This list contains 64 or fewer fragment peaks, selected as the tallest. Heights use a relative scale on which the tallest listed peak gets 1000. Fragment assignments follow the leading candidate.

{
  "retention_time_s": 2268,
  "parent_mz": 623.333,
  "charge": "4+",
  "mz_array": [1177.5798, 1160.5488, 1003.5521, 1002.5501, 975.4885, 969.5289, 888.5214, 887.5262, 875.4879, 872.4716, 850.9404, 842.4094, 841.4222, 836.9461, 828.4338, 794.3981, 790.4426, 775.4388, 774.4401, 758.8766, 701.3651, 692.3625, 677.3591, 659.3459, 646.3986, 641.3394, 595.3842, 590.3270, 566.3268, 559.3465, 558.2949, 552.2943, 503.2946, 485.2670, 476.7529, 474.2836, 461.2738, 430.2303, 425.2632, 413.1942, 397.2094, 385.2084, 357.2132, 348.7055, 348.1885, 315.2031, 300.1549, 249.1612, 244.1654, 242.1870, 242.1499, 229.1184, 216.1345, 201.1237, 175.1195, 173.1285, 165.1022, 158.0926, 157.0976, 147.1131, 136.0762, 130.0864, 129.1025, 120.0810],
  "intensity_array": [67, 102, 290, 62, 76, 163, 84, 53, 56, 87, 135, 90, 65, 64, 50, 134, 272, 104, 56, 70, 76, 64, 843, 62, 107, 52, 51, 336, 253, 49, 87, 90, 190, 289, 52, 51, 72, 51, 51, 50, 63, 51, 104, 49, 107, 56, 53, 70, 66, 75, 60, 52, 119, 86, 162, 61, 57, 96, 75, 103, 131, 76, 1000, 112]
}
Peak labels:
y_1 +R	175.1195
y_4 +SQI	503.2946
y_5 +S	590.3270
y_6 +S	677.3591
y_7 +L	790.4426
b_2 +SK	216.1345
b_3 +V	315.2031
b_4 +D	430.2303
b_11	1160.5488
b_13++ +KI	701.3651
b_14++ +D	758.8766
b_15++ +A	794.3981
b_16++ +L	850.9404
b_20+++	692.3625
y_1-NH3	158.0926
y_6-H2O	659.3459
IDA internal	300.1549
KID internal	357.2132
Peptide: SKVDKGSAEEEKIDALLSSSQIR
Confidence: near certain, 99%
Chemical formula: C104H180N30O40; Calculated mass: 2489.2973 Da; Intensity explained: 37%; Species: Homo sapiens; Precursor neutral mass: 2489.303 Da; Residues the ladder does not order: S1-K2, K5-E11, K12-I13, Q21-I22

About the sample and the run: The material is from Homo sapiens. Recorded for this sample: clinical group: histologically normal; time: fetal; material: heart; extract: basic reversed-phase peptide fractionation; method: basic reversed-phase fractionation, LTQ Orbitrap Elite; fraction: 20. The digestion used trypsin. Fragmentation = HCD.